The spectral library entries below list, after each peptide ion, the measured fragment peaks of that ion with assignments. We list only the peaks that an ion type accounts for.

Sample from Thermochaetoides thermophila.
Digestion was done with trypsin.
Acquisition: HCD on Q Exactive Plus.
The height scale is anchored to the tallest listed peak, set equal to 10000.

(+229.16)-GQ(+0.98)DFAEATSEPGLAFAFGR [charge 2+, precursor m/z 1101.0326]
120.080/1666 (immonium F)
175.118/2050 (y1)
230.169/7003 (intact tag)
287.191/981 (b1)
388.237/1193 (a2)
416.232/2215 (b2)
531.258/10000 (b3)
651.329/842 (y6-NH3)
668.352/1398 (y6)
678.327/2619 (b4)
749.364/2245 (b5)
850.416/1045 (a6)
878.405/4307 (b6)
918.479/817 (y9-NH3)
935.508/6625 (y9)
949.445/1921 (b7)
1050.491/1779 (b8)
1064.544/981 (y10)
1092.536/3794 (p-NH3^2)
1137.516/1405 (b9)
1151.575/1464 (y11)
1238.569/1069 (a10)
1248.555/906 (b10-H2O)
1249.553/1186 (b10-NH3)
1252.629/961 (y12)
1266.565/3063 (b10)
1267.563/3321 (b10 13C)
1323.656/1170 (y13)
1523.745/1049 (y15)
1524.738/1191 (y15 13C)
Confidence: almost certain, 99%

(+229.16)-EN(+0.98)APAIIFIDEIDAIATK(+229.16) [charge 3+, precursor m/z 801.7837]
120.080/3137 (immonium F)
229.117/633 (ID internal)
230.170/1511 (intact tag)
233.164/797 (IF-CO internal)
245.076/1390 (DE internal)
261.159/687 (IF internal)
300.154/356 (IDA internal)
340.149/297 (IDE-H2O internal)
358.160/1445 (IDE internal)
376.185/1567 (FID internal)
376.274/4236 (y1)
473.186/396 (DEID internal)
474.238/1024 (b2)
477.322/5747 (y2)
489.269/670 (IFID internal)
505.228/1006 (FIDE internal)
530.348/541 (y3-H2O)
545.275/1287 (b3)
548.359/8726 (y3)
661.442/3660 (y4)
713.365/3521 (b5)
732.481/1896 (y5)
798.453/556 (a6)
826.449/9609 (b6)
829.499/330 (y6-H2O)
847.506/3650 (y6)
911.535/291 (a7)
939.532/10000 (b7)
960.589/735 (y7)
1058.601/299 (a8)
1086.599/4478 (b8)
1089.632/574 (y8)
1199.679/1516 (b9)
1204.655/519 (y9)
1314.707/1187 (b10)
1317.747/254 (y10)
1443.755/818 (b11)
1444.756/1052 (b11 13C)
Confidence: almost certain, 98%